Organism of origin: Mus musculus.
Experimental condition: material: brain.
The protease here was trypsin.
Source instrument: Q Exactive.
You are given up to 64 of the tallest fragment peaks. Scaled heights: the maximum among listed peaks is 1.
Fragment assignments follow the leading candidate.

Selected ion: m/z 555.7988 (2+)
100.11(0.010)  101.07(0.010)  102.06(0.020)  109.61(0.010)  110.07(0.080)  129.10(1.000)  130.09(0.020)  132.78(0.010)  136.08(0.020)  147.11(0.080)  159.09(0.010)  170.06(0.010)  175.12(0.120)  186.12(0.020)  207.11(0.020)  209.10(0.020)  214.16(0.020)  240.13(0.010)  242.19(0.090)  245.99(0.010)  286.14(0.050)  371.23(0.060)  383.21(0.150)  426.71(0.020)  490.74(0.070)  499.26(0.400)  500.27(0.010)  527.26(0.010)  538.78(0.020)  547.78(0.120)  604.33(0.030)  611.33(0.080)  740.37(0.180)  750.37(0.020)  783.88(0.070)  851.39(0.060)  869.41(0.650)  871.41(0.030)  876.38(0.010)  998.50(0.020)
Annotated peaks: 175.12 y1 | 383.21 y3 | 611.33 y5 | 740.37 y6 | 869.41 y7 | 499.26 y8^2 | 242.19 b2 | 371.23 b3 | 500.27 b4 | 490.74 y8-17^2 | 209.10 internal-AH | 102.06 immonium E | 110.07 immonium H
Suggested sequence: IKEEIDAHR [0.99]
Modifications: none
Monoisotopic mass: 1109.5829 Da
Precursor error: +0.1 ppm
Share of listed intensity explained: 53%
Backbone bonds with an ion: 6 of 8
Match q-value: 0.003
Order not shown by the fragments: I5-D6, A7-H8